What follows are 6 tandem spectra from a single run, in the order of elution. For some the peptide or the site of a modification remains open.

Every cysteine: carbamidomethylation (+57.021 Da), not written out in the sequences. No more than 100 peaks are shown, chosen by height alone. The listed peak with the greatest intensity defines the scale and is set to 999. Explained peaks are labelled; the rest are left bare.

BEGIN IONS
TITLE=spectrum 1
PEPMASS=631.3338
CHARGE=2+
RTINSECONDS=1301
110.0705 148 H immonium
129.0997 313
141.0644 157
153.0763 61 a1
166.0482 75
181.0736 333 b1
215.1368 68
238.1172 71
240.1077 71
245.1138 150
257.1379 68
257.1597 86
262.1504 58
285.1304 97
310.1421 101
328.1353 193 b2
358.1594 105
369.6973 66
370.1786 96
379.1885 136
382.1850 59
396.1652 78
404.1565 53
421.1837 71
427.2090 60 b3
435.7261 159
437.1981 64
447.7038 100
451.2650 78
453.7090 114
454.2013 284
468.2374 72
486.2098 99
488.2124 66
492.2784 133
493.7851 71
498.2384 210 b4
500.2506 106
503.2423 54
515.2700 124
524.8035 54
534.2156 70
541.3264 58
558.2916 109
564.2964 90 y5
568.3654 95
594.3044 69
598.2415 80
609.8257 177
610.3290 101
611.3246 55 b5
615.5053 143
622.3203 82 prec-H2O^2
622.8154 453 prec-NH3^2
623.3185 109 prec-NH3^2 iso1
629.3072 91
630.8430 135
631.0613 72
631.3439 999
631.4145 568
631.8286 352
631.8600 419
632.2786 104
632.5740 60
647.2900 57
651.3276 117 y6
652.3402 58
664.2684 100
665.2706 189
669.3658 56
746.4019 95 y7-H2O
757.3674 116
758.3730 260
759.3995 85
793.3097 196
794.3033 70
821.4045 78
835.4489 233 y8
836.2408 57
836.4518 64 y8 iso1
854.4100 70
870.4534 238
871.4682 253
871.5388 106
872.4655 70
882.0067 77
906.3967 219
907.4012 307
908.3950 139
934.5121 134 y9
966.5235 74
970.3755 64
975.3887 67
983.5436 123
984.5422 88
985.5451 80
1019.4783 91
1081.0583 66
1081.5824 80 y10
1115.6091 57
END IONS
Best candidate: [Carbamyl]-HFVALSTNTTK
Probability: 85%
Lower-ranked matches: none of these (confidence 15%)
PTMs: carbamylation on the N-terminus; Mass error: +5.4 ppm; Explained intensity: 19%; Cleavages seen: 6 of 10

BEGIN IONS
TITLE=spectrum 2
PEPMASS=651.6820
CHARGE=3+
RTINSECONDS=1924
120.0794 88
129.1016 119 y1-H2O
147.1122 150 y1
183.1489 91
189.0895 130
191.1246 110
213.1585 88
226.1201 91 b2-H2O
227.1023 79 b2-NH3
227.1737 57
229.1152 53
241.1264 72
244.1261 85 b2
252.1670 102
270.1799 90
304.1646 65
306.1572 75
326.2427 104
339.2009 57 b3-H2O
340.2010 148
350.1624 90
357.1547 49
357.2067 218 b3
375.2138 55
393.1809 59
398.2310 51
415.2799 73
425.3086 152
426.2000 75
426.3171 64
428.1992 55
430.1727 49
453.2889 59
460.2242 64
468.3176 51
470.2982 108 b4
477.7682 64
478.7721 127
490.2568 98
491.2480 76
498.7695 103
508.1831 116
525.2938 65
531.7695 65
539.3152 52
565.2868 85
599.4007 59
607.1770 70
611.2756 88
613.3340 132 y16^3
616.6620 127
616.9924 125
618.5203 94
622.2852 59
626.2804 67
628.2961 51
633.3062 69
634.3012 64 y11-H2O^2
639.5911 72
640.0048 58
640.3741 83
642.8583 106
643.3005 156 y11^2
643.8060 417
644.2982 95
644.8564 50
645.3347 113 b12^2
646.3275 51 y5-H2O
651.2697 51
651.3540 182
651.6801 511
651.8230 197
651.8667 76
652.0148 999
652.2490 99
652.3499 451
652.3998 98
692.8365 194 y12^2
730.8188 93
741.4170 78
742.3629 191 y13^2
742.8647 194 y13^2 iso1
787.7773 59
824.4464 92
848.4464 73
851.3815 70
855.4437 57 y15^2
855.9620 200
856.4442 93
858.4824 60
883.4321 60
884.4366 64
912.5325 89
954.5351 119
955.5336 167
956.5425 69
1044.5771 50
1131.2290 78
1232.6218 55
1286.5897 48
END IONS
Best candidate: DKLLVVPQDGSHWLSMK
Probability: 40%
Lower-ranked matches: none of these (confidence 60%)

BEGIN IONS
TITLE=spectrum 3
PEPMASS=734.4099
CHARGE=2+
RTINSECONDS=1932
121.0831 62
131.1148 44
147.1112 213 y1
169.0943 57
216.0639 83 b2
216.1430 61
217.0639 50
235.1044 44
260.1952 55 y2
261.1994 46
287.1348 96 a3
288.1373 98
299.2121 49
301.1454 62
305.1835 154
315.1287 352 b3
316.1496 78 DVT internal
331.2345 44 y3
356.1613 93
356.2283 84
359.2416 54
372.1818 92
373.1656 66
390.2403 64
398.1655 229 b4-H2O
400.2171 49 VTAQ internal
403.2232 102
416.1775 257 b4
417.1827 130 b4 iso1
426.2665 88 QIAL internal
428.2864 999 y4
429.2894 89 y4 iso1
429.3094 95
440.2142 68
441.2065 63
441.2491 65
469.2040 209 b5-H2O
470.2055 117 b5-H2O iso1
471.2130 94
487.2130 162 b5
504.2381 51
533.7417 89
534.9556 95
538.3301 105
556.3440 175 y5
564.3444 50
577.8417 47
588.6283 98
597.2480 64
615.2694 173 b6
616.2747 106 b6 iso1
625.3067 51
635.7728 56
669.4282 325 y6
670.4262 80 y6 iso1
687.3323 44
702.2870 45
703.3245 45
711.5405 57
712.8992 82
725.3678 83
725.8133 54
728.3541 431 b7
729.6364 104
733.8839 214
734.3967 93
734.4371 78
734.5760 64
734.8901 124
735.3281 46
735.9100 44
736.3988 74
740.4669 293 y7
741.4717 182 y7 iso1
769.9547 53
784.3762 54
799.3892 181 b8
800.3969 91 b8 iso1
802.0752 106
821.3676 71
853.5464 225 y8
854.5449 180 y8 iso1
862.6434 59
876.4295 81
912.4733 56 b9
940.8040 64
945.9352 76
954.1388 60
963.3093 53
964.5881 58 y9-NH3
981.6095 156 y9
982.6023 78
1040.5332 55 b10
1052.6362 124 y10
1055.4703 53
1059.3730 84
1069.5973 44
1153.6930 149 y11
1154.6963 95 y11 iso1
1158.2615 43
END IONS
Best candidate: [Carbamyl]-GDVTAQIALQPALK
Probability: 90%
PTMs: carbamylation on the N-terminus; Mass error: -2.8 ppm; Explained intensity: 58%; Cleavages seen: 12 of 13

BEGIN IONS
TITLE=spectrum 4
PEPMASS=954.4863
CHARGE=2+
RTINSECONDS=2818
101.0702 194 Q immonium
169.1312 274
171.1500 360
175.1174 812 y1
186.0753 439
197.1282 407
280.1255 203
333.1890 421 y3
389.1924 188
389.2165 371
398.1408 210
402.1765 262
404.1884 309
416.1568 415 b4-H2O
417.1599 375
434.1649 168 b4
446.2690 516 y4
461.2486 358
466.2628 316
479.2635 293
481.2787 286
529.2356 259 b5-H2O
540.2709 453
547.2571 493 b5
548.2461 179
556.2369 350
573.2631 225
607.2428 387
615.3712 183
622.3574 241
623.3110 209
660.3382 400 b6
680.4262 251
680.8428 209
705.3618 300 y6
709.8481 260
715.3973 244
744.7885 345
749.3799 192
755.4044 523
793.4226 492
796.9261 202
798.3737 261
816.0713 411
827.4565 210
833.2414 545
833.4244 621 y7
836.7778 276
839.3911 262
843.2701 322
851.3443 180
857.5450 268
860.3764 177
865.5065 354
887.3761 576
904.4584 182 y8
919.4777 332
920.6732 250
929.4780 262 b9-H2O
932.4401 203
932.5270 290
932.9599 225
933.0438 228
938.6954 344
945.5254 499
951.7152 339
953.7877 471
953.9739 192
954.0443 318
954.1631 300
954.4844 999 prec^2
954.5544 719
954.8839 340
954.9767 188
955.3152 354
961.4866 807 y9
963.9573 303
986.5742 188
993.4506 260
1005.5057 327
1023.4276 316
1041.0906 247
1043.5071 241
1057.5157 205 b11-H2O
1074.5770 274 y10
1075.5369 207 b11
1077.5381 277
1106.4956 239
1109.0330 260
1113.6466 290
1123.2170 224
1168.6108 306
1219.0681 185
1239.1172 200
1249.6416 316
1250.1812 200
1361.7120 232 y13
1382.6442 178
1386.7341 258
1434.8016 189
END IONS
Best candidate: [Carbamyl]-GMTTLLSSLGAQCVIASR
Probability: 85%
Lower-ranked matches: none of these (confidence 15%)
PTMs: carbamylation on the N-terminus; Mass error: -1.3 ppm; Explained intensity: 24%; Cleavages seen: 11 of 17

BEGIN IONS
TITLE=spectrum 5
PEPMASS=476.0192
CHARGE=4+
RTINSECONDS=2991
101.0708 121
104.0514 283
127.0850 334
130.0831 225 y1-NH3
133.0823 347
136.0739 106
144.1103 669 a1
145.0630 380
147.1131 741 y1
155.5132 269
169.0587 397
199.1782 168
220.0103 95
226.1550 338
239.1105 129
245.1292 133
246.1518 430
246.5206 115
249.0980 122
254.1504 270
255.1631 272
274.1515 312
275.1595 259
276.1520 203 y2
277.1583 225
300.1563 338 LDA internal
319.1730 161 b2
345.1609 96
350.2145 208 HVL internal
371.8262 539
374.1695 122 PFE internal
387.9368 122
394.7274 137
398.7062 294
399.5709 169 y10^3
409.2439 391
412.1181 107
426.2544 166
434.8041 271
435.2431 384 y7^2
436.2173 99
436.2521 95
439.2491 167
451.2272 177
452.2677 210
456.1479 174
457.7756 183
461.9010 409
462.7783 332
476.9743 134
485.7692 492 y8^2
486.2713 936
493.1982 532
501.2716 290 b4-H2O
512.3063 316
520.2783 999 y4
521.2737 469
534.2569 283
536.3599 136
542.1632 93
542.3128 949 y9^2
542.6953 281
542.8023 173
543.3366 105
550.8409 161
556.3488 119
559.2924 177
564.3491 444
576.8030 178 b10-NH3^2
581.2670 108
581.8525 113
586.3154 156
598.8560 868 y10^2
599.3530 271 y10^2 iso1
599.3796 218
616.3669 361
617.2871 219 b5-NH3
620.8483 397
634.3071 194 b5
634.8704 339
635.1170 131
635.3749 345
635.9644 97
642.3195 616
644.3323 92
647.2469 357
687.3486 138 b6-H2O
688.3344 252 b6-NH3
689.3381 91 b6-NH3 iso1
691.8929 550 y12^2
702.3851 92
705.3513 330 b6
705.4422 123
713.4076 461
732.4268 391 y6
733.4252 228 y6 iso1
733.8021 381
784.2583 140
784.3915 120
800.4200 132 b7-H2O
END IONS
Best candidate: K[Carbamyl]FSLDALITHVLPFEK
Probability: 55%
Lower-ranked matches: [Carbamyl]-KFSLDALITHVLPFEK (confidence 35%)
The peaks do not settle the modification site.

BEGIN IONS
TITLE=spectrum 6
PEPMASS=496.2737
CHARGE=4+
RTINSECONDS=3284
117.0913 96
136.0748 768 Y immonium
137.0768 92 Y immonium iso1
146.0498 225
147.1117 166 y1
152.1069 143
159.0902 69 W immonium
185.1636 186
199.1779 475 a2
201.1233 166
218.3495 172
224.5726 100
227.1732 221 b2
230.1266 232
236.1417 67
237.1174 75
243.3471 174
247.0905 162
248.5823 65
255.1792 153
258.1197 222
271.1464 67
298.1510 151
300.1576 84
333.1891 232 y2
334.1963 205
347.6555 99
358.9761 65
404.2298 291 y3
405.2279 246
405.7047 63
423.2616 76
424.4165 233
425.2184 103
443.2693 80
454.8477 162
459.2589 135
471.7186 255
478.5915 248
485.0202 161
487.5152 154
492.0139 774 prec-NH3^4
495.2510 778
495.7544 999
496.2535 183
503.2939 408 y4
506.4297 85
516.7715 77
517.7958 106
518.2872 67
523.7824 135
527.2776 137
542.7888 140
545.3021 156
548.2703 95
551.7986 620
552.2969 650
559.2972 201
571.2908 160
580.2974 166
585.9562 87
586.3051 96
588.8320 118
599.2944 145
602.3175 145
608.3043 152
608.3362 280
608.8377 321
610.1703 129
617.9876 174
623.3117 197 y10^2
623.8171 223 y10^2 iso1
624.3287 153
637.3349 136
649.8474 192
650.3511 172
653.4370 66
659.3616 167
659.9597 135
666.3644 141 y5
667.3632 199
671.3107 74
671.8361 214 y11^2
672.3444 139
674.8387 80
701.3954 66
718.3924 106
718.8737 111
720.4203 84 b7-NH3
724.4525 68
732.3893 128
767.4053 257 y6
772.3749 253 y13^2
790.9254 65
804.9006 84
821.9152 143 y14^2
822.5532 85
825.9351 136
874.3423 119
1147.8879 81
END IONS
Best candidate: LLIVSNPVDILTYVAWK, carrying a potassium ion in place of a proton (+37.956 Da) at an undetermined site
Probability: 80%
Lower-ranked matches: LIIVSNPVDILTYVAWK, carrying a potassium ion in place of a proton (+37.956 Da) at an undetermined site (confidence 10%)
The I/L forms fit the peaks equally well.

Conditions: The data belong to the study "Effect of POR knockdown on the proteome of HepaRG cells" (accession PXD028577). organism=Homo sapiens. Experimental condition: strain: HepaRG; material: differentiated HepaRG cells; genotype: vector control. Cleavage enzyme: trypsin. The experiment used 6550 iFunnel Q-TOF LC/MS as its mass spectrometer.